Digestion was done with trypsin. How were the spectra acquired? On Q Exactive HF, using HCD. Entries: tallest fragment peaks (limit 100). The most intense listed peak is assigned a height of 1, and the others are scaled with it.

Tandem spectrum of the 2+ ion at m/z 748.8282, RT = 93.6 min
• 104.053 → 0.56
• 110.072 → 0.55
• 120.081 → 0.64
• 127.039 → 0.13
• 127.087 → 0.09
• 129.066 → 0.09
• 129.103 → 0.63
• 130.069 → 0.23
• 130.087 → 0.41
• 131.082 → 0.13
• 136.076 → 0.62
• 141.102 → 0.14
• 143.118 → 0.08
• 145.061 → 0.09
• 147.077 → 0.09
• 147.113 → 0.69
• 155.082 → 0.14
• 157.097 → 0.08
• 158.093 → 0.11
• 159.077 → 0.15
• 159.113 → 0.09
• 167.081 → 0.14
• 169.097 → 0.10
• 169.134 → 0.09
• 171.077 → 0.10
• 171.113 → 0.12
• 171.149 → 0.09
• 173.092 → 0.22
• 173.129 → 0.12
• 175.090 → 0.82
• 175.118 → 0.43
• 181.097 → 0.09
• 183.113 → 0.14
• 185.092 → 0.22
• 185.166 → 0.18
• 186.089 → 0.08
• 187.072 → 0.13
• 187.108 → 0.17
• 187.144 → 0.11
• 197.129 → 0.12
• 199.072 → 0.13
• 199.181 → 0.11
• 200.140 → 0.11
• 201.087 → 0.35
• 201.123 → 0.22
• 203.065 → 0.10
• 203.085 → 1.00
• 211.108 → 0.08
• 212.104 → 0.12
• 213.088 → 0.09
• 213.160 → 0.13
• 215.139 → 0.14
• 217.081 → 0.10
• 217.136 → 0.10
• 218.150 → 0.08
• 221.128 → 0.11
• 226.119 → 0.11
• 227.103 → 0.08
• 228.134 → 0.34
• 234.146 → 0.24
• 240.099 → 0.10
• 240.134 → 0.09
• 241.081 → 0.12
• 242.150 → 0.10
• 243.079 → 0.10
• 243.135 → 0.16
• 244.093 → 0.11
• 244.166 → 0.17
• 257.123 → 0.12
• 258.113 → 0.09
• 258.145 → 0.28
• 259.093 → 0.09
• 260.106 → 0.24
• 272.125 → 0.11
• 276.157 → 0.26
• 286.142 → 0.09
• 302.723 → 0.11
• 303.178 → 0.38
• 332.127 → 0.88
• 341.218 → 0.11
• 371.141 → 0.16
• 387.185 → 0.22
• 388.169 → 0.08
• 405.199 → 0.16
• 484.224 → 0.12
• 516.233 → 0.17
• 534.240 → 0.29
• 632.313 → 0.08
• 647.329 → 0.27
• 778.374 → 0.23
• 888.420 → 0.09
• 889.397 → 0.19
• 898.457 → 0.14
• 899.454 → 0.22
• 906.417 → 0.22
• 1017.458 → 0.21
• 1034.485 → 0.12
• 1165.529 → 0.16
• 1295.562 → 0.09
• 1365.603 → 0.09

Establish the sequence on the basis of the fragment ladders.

From precursor m/z 748.8282 and charge 2+, the neutral mass comes to 1495.642 Da.

y ions read from the C-terminal end; the starting point is water plus a proton (19.018):
y1 147.113: +128.095 = K
y2 276.157: +129.044 = E
y3 405.199: +129.042 = E
y4 534.240: +129.041 = E
y5 647.329: +113.089 = L/I
y6 778.374: +131.045 = M
y7 906.417: +128.043 = Q
y8 1034.485: +128.068 = Q
y9 1165.529: +131.044 = M
y11 1365.603: +200.074 = a gap (could be A + E, in either order)
Going from the last y ion to the whole peptide (MH+): 131.05 = M

Reading from the N-terminal end, the b series starts at a proton (1.007):
b2 203.085: +202.078 = a gap (could be A + M, or D + S, or T + T, in either order)
b3 332.127: +129.042 = E

Between the cleavages of b 203.085 and y 1365.603, by the precursor mass: 71.03 = A

The sequence assigned to this spectrum is MAEMQQMLEEEK, and its computed mass is 1495.636 Da. The masses do not tell L from I, so that choice is not read from the ladders.

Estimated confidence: almost certain, 99%
Identified fragments: {"203.085": "b2", "332.127": "b3", "175.090": "a2", "147.113": "y1", "129.103": "y1-18", "104.053": "immonium M", "130.087": "y1-17", "534.240": "y4", "258.145": "y2-18", "647.329": "y5", "276.157": "y2", "778.374": "y6", "906.417": "y7", "387.185": "y3-18", "1017.458": "y8-17", "889.397": "y7-17", "516.233": "y4-18", "1165.529": "y9", "405.199": "y3", "1034.485": "y8", "1365.603": "y11", "888.420": "y7-18", "388.169": "y3-17"}